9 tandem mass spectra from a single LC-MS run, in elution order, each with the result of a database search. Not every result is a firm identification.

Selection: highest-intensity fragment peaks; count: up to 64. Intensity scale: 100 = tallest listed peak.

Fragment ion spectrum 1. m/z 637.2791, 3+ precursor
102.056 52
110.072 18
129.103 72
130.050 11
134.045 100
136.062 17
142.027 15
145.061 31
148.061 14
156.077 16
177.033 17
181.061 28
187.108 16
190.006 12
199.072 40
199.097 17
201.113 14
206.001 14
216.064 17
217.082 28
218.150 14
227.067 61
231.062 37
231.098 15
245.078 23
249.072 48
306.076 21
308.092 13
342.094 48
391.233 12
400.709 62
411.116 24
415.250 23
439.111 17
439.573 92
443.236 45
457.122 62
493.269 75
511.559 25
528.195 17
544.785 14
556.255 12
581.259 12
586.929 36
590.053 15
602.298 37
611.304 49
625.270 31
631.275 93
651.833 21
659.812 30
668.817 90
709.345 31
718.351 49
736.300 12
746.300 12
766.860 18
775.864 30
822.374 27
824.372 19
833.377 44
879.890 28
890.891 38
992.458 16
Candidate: EDDDVDTKKQKTEEDD (confident)
PTMs: none; Chemical formula: C75H120N20O38; Intensity explained: 53%; Bonds covered: 11 of 15; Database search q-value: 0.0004
Annotation: 134.05 [y1]; 631.28 [precursor-H2O+++]; 668.82 [y11++]; 457.12 [b4-H2O]; 227.07 [b2-H2O]; 102.06 [a1]; 718.35 [y12++]; 611.30 [y10++]; 249.07 [y2]; 342.09 [b3-H2O]; 833.38 [y14++]; 890.89 [y15++]; 231.06 [y2-H2O]; 602.30 [y10-H2O++]; 709.35 [y12-H2O++]; 775.86 [y13++]; 659.81 [y11-H2O++]; 217.08 [a2]; 879.89 [b15-H2O++]; 822.37 [b14-H2O++]; 245.08 [b2]; 824.37 [y14-H2O++]; 766.86 [b13++]; 992.46 [y8]; 231.10 [int TE]; 736.30 [y6]

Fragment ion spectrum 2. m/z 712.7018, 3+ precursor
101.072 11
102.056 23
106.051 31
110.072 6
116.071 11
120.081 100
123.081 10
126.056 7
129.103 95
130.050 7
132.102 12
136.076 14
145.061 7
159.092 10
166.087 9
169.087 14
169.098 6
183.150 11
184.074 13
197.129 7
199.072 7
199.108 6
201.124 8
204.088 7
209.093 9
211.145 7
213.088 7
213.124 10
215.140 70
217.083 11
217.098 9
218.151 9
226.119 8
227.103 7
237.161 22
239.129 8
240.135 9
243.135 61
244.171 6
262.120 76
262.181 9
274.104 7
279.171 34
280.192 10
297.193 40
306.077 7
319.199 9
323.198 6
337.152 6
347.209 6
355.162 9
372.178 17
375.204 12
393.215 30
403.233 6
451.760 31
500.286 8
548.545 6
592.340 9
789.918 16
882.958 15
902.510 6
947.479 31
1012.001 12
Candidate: LEEWYARQDEQLQKTKA (fairly confident)
PTMs: none; Chemical formula: C94H146N26O31; Intensity explained: 31%; Bonds covered: 6 of 16; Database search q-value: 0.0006; Protein: Clathrin light chain A (Clta, O08585); Taxon: Mus musculus
Annotation: 215.14 [a2]; 243.14 [b2]; 279.17 [y5-H2O++]; 947.48 [y15++]; 102.06 [imm(E)]; 372.18 [b3]; 789.92 [y13++]; 882.96 [y14++]; 136.08 [imm(Y)]; 1012.00 [y16++]; 101.07 [imm(Q)]; 159.09 [imm(W)]; 218.15 [y2]; 319.20 [y3]; 201.12 [y2-NH3]

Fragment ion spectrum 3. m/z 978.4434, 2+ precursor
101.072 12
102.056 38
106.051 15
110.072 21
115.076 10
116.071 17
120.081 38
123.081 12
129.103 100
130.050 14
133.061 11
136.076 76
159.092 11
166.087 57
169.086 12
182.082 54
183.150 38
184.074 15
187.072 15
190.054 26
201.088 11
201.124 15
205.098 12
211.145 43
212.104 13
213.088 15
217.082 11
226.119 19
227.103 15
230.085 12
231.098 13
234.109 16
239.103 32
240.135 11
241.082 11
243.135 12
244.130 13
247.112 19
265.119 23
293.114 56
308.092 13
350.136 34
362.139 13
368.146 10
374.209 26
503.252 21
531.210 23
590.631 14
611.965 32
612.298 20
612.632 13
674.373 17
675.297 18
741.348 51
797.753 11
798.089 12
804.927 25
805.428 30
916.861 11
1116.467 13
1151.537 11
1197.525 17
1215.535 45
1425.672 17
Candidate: VM(+15.99)DSGDGVTHTVPIYEGY (fairly confident)
PTMs: oxidation on M2; Chemical formula: C85H126N20O31S; Intensity explained: 36%; Bonds covered: 8 of 17; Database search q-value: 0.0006
Annotation: 136.08 [imm(Y)]; 182.08 [y1]; 741.35 [y6]; 1215.54 [b12]; 102.06 [imm(E)]; 350.14 [y3-H2O]; 239.10 [y2]; 374.21 [int PIY]; 531.21 [y4]; 110.07 [imm(H)]; 503.25 [int PIYE]; 247.11 [b2]; 1425.67 [b14]; 1197.53 [b12-H2O]; 1116.47 [b11]; 362.14 [b3]; 1151.54 [b12-CH4SO]; 368.15 [y3]

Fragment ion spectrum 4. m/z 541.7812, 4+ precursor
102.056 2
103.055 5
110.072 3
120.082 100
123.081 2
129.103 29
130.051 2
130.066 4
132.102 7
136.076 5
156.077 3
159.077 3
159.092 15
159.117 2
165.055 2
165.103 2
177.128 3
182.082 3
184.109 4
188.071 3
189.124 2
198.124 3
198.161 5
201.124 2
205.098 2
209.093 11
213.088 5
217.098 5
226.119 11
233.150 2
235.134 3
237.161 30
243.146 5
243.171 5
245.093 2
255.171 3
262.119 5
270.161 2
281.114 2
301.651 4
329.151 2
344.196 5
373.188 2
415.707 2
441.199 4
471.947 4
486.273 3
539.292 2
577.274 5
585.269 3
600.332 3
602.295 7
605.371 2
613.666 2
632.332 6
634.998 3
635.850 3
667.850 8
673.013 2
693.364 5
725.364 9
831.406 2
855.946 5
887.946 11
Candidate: FNKPDIDAWELRKGM(+15.99)NTL (confident)
PTMs: oxidation on M15; Chemical formula: C96H150N26O29S; Intensity explained: 55%; Bonds covered: 10 of 17; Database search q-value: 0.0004; Protein: Cytochrome c oxidase subunit 5A, mitochondrial (Cox5a, P12787); Taxon: Mus musculus
Annotation: 120.08 [imm(F)]; 159.09 [imm(W)]; 887.95 [y15++]; 725.36 [y12++]; 667.85 [y11++]; 132.10 [y1]; 602.30 [b5]; 632.33 [y10++]; 693.36 [y12-CH4SO++]; 855.95 [y15-CH4SO++]; 213.09 [int PD]; 243.15 [int NK]; 262.12 [b2]; 441.20 [int PDID]; 301.65 [b5++]; 635.85 [y11-CH4SO++]; 585.27 [b5-NH3]; 235.13 [b4-H2O++]; 600.33 [y10-CH4SO++]; 635.00 [y16+++]; 102.06 [imm(E)]; 415.71 [b7++]; 233.15 [y2]; 373.19 [b3-NH3]; 245.09 [b2-NH3]; 673.01 [y17+++]; 539.29 [y9++]

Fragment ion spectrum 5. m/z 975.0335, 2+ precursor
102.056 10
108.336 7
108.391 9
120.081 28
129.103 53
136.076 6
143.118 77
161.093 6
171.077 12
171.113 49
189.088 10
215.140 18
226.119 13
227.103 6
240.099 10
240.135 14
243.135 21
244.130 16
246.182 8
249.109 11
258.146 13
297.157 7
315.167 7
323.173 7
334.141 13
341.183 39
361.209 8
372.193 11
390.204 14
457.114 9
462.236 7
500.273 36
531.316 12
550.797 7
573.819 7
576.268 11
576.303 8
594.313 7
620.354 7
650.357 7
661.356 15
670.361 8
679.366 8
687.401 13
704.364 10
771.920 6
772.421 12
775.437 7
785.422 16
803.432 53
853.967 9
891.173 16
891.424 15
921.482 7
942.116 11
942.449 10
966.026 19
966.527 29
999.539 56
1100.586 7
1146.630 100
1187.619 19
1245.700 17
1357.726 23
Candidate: ELFADKVPKTAENFRAL (fairly confident)
PTMs: none; Chemical formula: C89H141N23O26; Intensity explained: 40%; Bonds covered: 7 of 16; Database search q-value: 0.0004; Protein: Peptidyl-prolyl cis-trans isomerase A (Ppia, P17742); Taxon: Mus musculus
Annotation: 1146.63 [y10]; 803.43 [b7]; 966.53 [precursor-NH3++]; 120.08 [imm(F)]; 243.14 [b2]; 966.03 [precursor-H2O++]; 215.14 [a2]; 1245.70 [y11]; 785.42 [b7-H2O]; 390.20 [b3]; 687.40 [y12++]; 334.14 [int FAD]; 576.27 [b5]; 372.19 [b3-H2O]; 102.06 [a1]; 704.36 [b6]; 853.97 [y15++]; 315.17 [int ADK]; 620.35 [y5]; 573.82 [y10++]; 462.24 [int FADK]; 775.44 [a7]; 921.48 [y8]; 771.92 [y14-NH3++]

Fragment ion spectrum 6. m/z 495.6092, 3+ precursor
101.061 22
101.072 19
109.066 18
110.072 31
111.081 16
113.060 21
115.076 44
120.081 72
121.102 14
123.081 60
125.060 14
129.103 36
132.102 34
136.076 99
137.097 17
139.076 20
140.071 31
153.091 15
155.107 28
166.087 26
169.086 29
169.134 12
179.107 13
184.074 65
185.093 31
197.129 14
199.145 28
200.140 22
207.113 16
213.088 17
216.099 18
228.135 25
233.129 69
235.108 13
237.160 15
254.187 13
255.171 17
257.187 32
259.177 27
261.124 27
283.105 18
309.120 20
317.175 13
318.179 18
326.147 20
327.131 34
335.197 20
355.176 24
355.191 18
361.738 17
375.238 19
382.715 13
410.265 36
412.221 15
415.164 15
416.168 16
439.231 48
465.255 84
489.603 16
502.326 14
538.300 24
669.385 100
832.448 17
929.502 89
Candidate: QTNLVPYPRIHF (fairly confident)
PTMs: none; Chemical formula: C70H105N19O17; Intensity explained: 39%; Bonds covered: 4 of 11; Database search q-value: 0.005
Annotation: 669.39 [y5]; 136.08 [imm(Y)]; 929.50 [y7]; 465.26 [y7++]; 120.08 [imm(F)]; 439.23 [b4-H2O]; 327.13 [b3-NH3]; 110.07 [imm(H)]; 166.09 [y1]; 538.30 [b5-H2O]; 326.15 [b3-H2O]; 335.20 [y5++]; 101.07 [a1]; 832.45 [y6]; 213.09 [b2-NH3]; 489.60 [precursor-H2O+++]

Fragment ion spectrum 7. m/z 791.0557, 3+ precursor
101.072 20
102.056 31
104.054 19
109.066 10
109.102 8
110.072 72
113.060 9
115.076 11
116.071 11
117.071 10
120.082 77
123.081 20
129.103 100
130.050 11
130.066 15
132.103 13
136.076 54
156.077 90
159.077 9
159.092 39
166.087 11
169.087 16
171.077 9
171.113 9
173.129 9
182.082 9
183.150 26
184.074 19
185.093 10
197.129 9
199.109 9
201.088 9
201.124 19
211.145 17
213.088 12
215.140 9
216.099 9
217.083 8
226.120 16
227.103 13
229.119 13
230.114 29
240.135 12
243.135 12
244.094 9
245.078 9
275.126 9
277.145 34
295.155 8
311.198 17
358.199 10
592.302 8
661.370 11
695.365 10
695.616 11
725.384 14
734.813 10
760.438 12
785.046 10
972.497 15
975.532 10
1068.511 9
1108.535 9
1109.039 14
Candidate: PIEHGIITNWDDMEKIWHH (fairly confident)
PTMs: none; Chemical formula: C108H155N29O30S; Intensity explained: 31%; Bonds covered: 5 of 18; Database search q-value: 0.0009
Annotation: 156.08 [y1]; 110.07 [imm(H)]; 159.09 [imm(W)]; 102.06 [imm(E)]; 183.15 [a2]; 104.05 [imm(M)]; 211.15 [b2]; 1109.04 [b18++ isotope]; 760.44 [b7]; 975.53 [b9]; 785.05 [precursor-H2O+++]; 275.13 [y2-H2O]; 1108.54 [b18++]; 592.30 [y4]

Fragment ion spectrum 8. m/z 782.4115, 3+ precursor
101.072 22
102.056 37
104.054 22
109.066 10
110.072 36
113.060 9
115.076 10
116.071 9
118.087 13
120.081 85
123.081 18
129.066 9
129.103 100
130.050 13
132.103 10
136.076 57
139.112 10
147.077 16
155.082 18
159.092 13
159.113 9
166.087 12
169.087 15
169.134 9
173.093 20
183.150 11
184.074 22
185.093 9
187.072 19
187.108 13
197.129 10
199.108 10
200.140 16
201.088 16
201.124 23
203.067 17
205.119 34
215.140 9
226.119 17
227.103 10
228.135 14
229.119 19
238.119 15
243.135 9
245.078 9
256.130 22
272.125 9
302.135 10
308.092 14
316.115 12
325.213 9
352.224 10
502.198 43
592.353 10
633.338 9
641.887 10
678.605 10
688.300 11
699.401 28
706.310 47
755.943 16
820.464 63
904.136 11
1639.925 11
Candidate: AGNKYVPRAILVDLEPGTMDSV (fairly confident)
PTMs: none; Chemical formula: C103H169N27O33S; Intensity explained: 41%; Bonds covered: 9 of 21; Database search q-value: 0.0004; Protein: Tubulin beta-2A chain (Tubb2a, Q7TMM9); Taxon: Mus musculus
Annotation: 820.46 [b15++]; 136.08 [imm(Y)]; 706.31 [y7]; 502.20 [int PGTMD]; 102.06 [imm(E)]; 205.12 [y2]; 699.40 [b13++]; 104.05 [imm(M)]; 256.13 [int PGT]; 101.07 [a2]; 755.94 [b14++]; 238.12 [int PGT-H2O]; 187.11 [y2-H2O]; 118.09 [y1]; 1639.93 [b15]; 688.30 [y7-H2O]; 641.89 [b12++]; 302.14 [y3-H2O]; 592.35 [b11++]; 129.07 [b2]; 633.34 [b6]

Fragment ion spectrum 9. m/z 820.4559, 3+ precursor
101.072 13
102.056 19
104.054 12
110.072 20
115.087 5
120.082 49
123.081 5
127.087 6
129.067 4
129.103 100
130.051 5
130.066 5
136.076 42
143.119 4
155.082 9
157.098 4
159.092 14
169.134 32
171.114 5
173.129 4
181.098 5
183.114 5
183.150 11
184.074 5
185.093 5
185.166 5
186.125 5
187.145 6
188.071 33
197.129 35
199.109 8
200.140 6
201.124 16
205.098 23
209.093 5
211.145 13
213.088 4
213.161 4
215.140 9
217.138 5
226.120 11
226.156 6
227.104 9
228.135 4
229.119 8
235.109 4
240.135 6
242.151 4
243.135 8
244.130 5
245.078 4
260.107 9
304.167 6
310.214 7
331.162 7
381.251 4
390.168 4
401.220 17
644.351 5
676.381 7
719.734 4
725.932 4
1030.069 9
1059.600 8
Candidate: KVIADNVKDWSKVVLAYEPVW (tentative)
Annotation: 136.08 [imm(Y)]; 205.10 [y1]; 102.06 [imm(E)]; 401.22 [y3]; 159.09 [imm(W)]; 211.15 [b2-NH3]; 1030.07 [b18++]; 304.17 [y2]

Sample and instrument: The sample is from Mus musculus. Heat-stabilized tissue extracted with 0.5% acetic acid or 6 M urea, 10 kDa MWCO filtration, C8 StageTips, no reduction/alkylation; nano-LC C18 160 min gradient on Q Exactive/QE HF, top6 HCD DDA. Experimental condition: material: brain; strain: C57BL/KS; genotype: Lepr db/+; health: lean control; time: age 15 weeks. Take into account that no protease digestion was applied to these peptides. Fragment ions were generated by HCD.